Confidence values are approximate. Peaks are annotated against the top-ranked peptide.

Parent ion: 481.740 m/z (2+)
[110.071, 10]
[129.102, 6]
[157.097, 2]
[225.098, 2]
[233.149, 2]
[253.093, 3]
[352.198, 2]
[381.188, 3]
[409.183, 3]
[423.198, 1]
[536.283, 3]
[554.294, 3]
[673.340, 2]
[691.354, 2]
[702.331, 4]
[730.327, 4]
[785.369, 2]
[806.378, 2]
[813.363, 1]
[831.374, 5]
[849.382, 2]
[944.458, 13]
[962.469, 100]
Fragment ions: 233.149 is y2 +TL, 554.294 is y5 +PSH, 691.354 is y6 +H, 806.378 is y7 +D, 157.097 is b2 +GV, 409.183 is b4 +DH, 730.327 is b7 +PSH, 831.374 is b8 +T, 352.198 is y3-H2O, 536.283 is y5-H2O, 673.340 is y6-H2O, 813.363 is b8-H2O, 129.102 is a2, 381.188 is a4, 702.331 is a7, 962.469 is parent, 423.198 is internal PSHT, 110.071 is imm H
Interpretation: GVDHPSHTL (confident)
Chemical formula: C41H63N13O14 | Theoretical neutral mass: 961.4617 Da | Bonds covered: 5 of 8 | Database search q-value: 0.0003 | From protein: Serine/threonine-protein kinase SMG1 (SMG1, Q96Q15) | Residues: 2524-2532 | Order not shown by the fragments: G1-V2, P5-H7

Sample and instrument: Organism of origin: Homo sapiens. Experimental condition: run type: fraction series; strain: SK-N-MC expressing HLA-A*02:01; material: cells; health: Ewing sarcoma; treatment: untreated; extract: HLA class I peptides (bb7.2 immunoprecipitation); fraction: 1. The peptides were not produced by a protease digestion step. Analysis was carried out on Orbitrap Fusion.